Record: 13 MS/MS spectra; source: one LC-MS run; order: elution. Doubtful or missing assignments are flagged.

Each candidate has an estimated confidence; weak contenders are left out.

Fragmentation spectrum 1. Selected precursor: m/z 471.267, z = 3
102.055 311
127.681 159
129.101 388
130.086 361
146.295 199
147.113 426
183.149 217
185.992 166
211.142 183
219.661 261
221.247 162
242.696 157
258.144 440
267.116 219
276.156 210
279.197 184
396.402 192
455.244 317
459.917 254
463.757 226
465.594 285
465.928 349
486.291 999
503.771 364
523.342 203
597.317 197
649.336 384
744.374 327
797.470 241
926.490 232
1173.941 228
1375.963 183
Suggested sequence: KRVVGQEEPIEK 90%
Precursor neutral mass: 1410.779 Da
Order taken from the database: K1-Q6, P9-I10
Identified fragments:
* 147.113 = y(1)
* 276.156 = y(2)
* 486.291 = y(4)
* 744.374 = y(6)
* 797.470 = b(7)
* 926.490 = b(8)
* 463.757 = b(8)++
* 129.101 = y(1)-H2O
* 130.086 = y(1)-NH3
* 258.144 = y(2)-H2O
* 597.317 = y(5)-H2O
* 523.342 = b(5)-NH3
* 455.244 = b(8)-NH3++
* 503.771 = b(9)-NH3++
* 465.594 = precursor-NH3+++
* 102.055 = immonium E
* 465.928 = precursor-NH3+++ M+1

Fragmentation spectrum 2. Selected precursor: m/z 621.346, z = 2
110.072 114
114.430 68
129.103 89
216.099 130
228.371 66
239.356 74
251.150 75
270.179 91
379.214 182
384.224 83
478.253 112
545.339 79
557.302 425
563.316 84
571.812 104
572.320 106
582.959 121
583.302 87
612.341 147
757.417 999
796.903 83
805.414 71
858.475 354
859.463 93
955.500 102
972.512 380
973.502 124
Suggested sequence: VGINTPDELRK 99%
Precursor neutral mass: 1240.677 Da
Order taken from the database: G2-I3, P6-D7, E8-K11
Identified fragments:
* 545.339 = y(4)
* 757.417 = y(6)
* 379.214 = y(6)++
* 858.475 = y(7)
* 972.512 = y(8)
* 571.812 = y(10)++
* 270.179 = b(3)
* 384.224 = b(4)
* 478.253 = y(8)-NH3++
* 129.103 = a(2)
* 612.341 = precursor-H2O++
* 216.099 = int(NT)

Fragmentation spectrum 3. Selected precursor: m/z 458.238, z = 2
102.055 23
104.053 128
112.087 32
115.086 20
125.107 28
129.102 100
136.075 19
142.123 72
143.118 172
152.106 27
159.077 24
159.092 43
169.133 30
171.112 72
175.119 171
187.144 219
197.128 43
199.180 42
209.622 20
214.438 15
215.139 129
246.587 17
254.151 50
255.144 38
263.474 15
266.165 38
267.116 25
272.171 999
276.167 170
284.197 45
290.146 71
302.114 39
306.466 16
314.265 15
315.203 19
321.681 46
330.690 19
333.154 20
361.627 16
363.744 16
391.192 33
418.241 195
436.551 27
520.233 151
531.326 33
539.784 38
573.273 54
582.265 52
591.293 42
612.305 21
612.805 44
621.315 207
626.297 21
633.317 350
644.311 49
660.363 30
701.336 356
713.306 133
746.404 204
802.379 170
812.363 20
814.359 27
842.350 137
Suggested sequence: LTGAWDPR 99%
Precursor neutral mass: 914.461 Da
Order taken from the database: G3-A4, W5-D6
Identified fragments:
* 175.119 = y(1)
* 272.171 = y(2)
* 573.273 = y(4)
* 701.336 = y(6)
* 802.379 = y(7)
* 215.139 = b(2)
* 255.144 = y(2)-NH3
* 197.128 = b(2)-H2O
* 254.151 = b(3)-H2O
* 626.297 = b(6)-H2O
* 187.144 = a(2)
* 159.077 = int(TG)
* 302.114 = int(WD)
* 112.087 = immonium R-NH3
* 159.092 = immonium W
Probably co-isolated: GIILEDTR, charge 2, m/z 458.76; its peaks: b(2) 171.112, y(2) 276.167, b(3) 284.197, y(3) 391.192, y(4) 520.233, y(5) 633.317, y(6) 746.404

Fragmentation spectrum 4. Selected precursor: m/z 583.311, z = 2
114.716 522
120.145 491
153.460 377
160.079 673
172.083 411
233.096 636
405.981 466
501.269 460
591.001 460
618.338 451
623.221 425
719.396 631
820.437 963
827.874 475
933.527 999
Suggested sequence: MTITTTIQEK 90%
Precursor neutral mass: 1164.607 Da
Order taken from the database: M1-T2, T5-K10
Identified fragments:
* 719.396 = y(6)
* 820.437 = y(7)
* 933.527 = y(8)
* 233.096 = b(2)

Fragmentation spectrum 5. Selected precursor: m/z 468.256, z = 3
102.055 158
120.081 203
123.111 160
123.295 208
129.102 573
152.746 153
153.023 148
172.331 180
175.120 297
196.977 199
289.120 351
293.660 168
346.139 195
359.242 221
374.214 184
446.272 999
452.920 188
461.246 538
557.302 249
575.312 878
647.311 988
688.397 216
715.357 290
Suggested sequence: IKENETLESALR 90%
Precursor neutral mass: 1401.746 Da
Order taken from the database: I1-T6, A10-L11
Identified fragments:
* 175.120 = y(1)
* 359.242 = y(3)
* 446.272 = y(4)
* 575.312 = y(5)
* 688.397 = y(6)
* 715.357 = b(6)
* 557.302 = y(5)-H2O
* 102.055 = immonium E

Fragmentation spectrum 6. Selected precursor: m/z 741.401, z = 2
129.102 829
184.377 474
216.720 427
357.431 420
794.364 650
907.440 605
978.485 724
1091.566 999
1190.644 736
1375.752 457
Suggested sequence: KYVLALDAGTTSSR 90%
Precursor neutral mass: 1480.787 Da
Order taken from the database: K1-Y2, D7-R14
Identified fragments:
* 794.364 = y(8)
* 907.440 = y(9)
* 978.485 = y(10)
* 1091.566 = y(11)
* 1190.644 = y(12)

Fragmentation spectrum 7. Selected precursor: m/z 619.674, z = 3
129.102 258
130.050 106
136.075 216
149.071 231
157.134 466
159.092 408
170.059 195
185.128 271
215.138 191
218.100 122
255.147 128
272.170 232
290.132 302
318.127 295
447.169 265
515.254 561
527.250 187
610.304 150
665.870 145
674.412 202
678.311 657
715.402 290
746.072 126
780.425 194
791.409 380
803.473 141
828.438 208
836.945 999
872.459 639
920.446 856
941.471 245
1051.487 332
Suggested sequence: LANEVREEIETGLAGKK 90%
Precursor neutral mass: 1856.000 Da
Order taken from the database: N3-E4, R6-E8, T11-K17
Identified fragments:
* 674.412 = y(7)
* 803.473 = y(8)
* 665.870 = y(12)++
* 715.402 = y(13)++
* 836.945 = y(15)++
* 872.459 = y(16)++
* 185.128 = b(2)
* 941.471 = b(8)
* 129.102 = y(1)-H2O
* 828.438 = y(15)-NH3++
* 157.134 = a(2)
Probably co-isolated: WMELYGGEPR, charge 2, m/z 619.29; its peaks: y(2) 272.170, b(2) 318.127, b(3) 447.169, y(5) 515.254, y(8) 920.446, y(9) 1051.487

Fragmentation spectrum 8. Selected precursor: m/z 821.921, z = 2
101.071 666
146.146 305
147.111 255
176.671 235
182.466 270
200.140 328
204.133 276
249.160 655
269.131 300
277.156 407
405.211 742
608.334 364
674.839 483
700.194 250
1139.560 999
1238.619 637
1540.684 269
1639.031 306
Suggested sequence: YLQVSTDEVYGALGK 90%
Precursor neutral mass: 1641.827 Da
Order taken from the database: Y1-L2, S5-V9, Y10-L13
Identified fragments:
* 147.111 = y(1)
* 204.133 = y(2)
* 608.334 = y(6)
* 1139.560 = y(11)
* 1238.619 = y(12)
* 277.156 = b(2)
* 405.211 = b(3)
* 674.839 = y(13)-H2O++
* 249.160 = a(2)
* 101.071 = immonium Q

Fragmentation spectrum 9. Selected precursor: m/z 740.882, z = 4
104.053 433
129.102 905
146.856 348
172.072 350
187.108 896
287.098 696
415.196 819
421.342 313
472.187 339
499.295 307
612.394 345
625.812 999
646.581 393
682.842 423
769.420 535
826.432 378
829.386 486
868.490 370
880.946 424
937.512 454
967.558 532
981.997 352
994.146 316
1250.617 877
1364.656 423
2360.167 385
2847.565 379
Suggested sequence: NGDMVVVDGLKGQAVINPTDDELAAYKK 60%
Precursor neutral mass: 2959.499 Da
Identified fragments:
* 937.512 = y(8)
* 1250.617 = y(11)
* 625.812 = y(11)++
* 1364.656 = y(12)
* 682.842 = y(12)++
* 172.072 = b(2)
* 287.098 = b(3)
* 129.102 = y(1)-H2O
* 104.053 = immonium M

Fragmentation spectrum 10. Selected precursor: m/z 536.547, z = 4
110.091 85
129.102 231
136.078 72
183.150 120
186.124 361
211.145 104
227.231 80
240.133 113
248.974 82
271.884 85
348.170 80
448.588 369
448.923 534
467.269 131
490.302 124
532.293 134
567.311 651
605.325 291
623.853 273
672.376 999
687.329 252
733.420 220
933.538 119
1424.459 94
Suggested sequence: NVEKSELPLAESLKDTITR 90%
Precursor neutral mass: 2142.159 Da
Order taken from the database: N1-E6, A10-E11, S12-L13, T16-R19
Identified fragments:
* 490.302 = y(4)
* 605.325 = y(5)
* 733.420 = y(6)
* 933.538 = y(8)
* 467.269 = y(8)++
* 567.311 = y(10)++
* 623.853 = y(11)++
* 672.376 = y(12)++
* 448.588 = y(12)+++
* 687.329 = b(6)
* 186.124 = a(2)
* 532.293 = precursor-NH3++++
* 183.150 = int(LP-CO)
* 211.145 = int(LP)
* 448.923 = y(12)+++ M+1

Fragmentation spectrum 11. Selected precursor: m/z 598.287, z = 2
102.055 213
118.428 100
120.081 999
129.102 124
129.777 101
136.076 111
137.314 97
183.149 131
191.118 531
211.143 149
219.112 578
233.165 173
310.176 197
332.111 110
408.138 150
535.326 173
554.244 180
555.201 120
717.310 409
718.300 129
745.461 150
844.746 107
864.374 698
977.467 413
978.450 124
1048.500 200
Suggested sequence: FAIFYDEYK 99%
Precursor neutral mass: 1194.559 Da
Order taken from the database: D6-E7, Y8-K9
Identified fragments:
* 310.176 = y(2)
* 554.244 = y(4)
* 717.310 = y(5)
* 864.374 = y(6)
* 977.467 = y(7)
* 1048.500 = y(8)
* 219.112 = b(2)
* 129.102 = y(1)-H2O
* 191.118 = a(2)
* 408.138 = int(YDE)
* 102.055 = immonium E
* 120.081 = immonium F
* 136.076 = immonium Y

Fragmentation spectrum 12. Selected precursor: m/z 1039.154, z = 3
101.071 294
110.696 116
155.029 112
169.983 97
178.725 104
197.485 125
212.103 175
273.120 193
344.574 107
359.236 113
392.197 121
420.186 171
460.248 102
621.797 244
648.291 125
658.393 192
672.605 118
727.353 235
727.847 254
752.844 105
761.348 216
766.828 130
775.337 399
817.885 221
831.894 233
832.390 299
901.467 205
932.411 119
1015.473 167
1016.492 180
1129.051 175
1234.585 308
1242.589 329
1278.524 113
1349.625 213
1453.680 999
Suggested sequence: GSQFLDPDGHFPNHIPNPEDQDAIDAIR 90%
Precursor neutral mass: 3114.440 Da
Order taken from the database: G1-Q3, L5-D6, P7-H14, P16-N17, P18-E19, Q21-D22, A23-D25, A26-R28
Identified fragments:
* 359.236 = y(3)
* 658.393 = y(6)
* 901.467 = y(8)
* 1016.492 = y(9)
* 1242.589 = y(11)
* 621.797 = y(11)++
* 1453.680 = y(13)
* 727.353 = y(13)++
* 1234.585 = y(22)++
* 273.120 = b(3)
* 420.186 = b(4)
* 648.291 = b(6)
* 775.337 = b(14)++
* 831.894 = b(15)++
* 766.828 = b(14)-NH3++
* 212.103 = int(PN)
* 101.071 = immonium Q
* 832.390 = b(15)++ M+1

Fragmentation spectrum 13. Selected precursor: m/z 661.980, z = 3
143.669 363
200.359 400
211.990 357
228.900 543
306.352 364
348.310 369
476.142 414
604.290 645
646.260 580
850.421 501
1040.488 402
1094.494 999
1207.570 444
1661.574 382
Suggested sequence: QAMDFALLEDFDHLYR 60%
Precursor neutral mass: 1982.918 Da
Identified fragments:
* 850.421 = y(6)
* 1094.494 = y(8)
* 1207.570 = y(9)
* 604.290 = y(9)++
* 646.260 = b(6)-H2O

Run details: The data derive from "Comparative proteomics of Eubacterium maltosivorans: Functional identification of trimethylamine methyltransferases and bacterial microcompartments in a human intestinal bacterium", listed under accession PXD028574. The specimen is from Eubacterium maltosivorans. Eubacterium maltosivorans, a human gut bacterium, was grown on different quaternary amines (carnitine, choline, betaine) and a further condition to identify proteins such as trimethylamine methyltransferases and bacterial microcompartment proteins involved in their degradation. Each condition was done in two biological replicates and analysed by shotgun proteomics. Protease for the digest: trypsin. Peptides were fragmented with HCD and the spectra were recorded on Orbitrap Exploris 480.